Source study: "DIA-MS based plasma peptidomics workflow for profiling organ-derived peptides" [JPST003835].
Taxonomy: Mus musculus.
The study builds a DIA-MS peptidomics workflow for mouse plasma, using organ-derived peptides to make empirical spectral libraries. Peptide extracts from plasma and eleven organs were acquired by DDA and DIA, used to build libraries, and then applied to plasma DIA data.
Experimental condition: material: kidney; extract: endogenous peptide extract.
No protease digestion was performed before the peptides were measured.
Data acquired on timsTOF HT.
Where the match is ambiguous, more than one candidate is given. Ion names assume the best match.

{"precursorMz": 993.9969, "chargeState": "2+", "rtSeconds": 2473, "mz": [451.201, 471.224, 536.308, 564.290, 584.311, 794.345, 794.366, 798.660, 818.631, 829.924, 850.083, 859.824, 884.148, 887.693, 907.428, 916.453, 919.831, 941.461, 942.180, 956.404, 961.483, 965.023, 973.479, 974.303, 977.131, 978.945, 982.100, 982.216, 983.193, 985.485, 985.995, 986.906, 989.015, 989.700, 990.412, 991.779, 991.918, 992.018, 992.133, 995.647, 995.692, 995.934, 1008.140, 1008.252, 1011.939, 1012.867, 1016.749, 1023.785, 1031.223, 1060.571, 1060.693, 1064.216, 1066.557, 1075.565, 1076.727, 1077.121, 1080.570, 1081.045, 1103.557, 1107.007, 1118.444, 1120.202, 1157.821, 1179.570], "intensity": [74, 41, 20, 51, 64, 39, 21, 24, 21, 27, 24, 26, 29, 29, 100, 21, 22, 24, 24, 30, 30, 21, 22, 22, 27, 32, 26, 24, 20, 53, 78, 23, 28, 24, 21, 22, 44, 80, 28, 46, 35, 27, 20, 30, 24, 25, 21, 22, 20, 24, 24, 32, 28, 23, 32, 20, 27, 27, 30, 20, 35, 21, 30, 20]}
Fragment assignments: y4 471.224, y5 584.311, y11 1080.570, b5 451.201, b6 564.290, b8 794.345, b9 907.428, b19++ 916.453, p-NH3++ 985.485, p-NH3++ isotope 985.995
Top candidate: NAAGHLDDLPGALSALSDLH 0.90
Modifications: none | Chemical formula: C85H135N25O30 | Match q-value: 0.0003 | Observed mass: 1985.979 Da | Order not fixed by the main ion series: N1-H5, P10-A15, S17-L19